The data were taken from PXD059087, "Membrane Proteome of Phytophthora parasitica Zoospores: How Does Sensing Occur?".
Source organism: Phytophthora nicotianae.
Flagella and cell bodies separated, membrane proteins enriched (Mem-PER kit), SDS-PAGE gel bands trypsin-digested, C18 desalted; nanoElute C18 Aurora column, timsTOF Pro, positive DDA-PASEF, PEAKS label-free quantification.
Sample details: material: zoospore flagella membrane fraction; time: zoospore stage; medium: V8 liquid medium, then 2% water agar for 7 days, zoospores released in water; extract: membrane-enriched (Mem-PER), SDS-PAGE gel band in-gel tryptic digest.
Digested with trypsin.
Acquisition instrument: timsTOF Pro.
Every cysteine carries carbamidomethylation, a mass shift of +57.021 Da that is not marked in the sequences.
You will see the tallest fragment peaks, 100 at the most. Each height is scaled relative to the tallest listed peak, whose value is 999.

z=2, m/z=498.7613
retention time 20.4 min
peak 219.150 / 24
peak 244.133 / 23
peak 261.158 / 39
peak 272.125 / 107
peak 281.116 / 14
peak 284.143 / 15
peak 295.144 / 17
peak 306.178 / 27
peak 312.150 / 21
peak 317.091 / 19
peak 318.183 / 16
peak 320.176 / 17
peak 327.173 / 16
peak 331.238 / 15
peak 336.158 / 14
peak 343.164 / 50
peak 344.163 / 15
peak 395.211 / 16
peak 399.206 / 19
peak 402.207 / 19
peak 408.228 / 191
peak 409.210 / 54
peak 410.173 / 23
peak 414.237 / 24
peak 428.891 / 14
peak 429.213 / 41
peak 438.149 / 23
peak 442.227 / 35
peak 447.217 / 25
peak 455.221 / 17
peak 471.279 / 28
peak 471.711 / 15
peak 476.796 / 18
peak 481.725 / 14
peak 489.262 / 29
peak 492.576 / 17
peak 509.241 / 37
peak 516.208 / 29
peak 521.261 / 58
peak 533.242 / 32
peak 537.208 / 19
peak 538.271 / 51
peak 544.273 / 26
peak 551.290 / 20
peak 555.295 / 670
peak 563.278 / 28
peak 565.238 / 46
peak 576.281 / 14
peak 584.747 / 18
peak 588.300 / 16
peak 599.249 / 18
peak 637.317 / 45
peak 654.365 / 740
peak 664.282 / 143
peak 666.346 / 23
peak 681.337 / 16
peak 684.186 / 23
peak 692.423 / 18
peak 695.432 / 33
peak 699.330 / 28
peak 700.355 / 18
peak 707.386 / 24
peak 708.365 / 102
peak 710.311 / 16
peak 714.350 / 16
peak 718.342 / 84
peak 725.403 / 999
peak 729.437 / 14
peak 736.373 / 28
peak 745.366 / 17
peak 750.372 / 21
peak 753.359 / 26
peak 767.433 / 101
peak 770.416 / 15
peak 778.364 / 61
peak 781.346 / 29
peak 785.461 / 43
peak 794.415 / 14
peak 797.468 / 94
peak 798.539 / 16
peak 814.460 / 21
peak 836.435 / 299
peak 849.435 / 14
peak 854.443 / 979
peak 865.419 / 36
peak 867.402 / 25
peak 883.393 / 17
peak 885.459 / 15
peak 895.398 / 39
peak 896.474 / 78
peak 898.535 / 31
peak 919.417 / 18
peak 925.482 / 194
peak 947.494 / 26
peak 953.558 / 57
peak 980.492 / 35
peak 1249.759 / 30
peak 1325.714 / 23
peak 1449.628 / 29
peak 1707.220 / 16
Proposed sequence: AAEAVFFNK (confidence 0.99)
PTMs: none
Precursor mass error: +0.4 ppm
Bonds covered: 7 of 8
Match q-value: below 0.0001
Observed mass: 995.508 Da
Stretches of unproven order: N8-K9
Ion assignments:
| m/z | ion |
|---|---|
| 261.158 | y2 |
| 408.228 | y3 |
| 555.295 | y4 |
| 654.365 | y5 |
| 725.403 | y6 |
| 854.443 | y7 |
| 925.482 | y8 |
| 272.125 | b3 |
| 343.164 | b4 |
| 442.227 | b5 |
| 736.373 | b7 |
| 538.271 | y4-NH3 |
| 708.365 | y6-NH3 |
| 836.435 | y7-H2O |
| 244.133 | a3 |
| 414.237 | a5 |
| 295.144 | internal FF |
| 318.183 | internal AVF |